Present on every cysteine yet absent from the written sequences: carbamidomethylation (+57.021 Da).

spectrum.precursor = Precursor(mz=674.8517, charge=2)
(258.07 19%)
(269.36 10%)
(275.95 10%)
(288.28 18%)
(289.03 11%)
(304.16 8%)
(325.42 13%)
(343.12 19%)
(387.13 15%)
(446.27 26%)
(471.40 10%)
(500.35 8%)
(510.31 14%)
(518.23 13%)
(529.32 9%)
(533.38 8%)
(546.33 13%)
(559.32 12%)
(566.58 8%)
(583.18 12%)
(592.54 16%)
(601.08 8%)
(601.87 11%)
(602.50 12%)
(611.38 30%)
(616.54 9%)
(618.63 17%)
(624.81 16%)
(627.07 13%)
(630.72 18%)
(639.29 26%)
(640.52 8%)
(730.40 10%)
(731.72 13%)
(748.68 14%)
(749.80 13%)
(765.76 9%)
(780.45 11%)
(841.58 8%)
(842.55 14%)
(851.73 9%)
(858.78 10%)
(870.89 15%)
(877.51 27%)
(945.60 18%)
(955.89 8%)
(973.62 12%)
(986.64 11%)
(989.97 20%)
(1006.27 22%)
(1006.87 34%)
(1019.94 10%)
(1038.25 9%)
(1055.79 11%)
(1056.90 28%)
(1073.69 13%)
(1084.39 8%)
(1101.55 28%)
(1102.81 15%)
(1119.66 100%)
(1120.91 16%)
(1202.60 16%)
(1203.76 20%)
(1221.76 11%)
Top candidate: TKLEENTKEEK
Confidence in the match: almost certain
Modifications: none
Elemental formula: C56H97N15O23
Calculated mass: 1347.6882 Da
Precursor error: +0.5 ppm
Intensity explained: 24%
Backbone bonds with an ion: 6 of 10
Protein: Heat shock 70kD protein binding protein (ST13, A7E3S8)
Residues: 49-59
Taxon: Bos taurus
Neutral mass: 1347.689 Da
Stretches of unproven order: T1-K2, E5-T7, K8-E9
Interpreted peaks: y4 at 533.38, y7 at 877.51, y8 at 1006.87, y9 at 1119.66, b3 at 343.12, b9 at 1073.69, b10 at 1202.60, y6-18 at 730.40, b3-18 at 325.42

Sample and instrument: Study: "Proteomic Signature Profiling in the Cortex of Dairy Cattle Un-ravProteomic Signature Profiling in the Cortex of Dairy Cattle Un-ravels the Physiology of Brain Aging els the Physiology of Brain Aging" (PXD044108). Sample: Bos taurus. Enzymatic digestion was performed using trypsin. Acquired on LTQ Orbitrap with CID. Fragment m/z values are accurate only to about 0.5.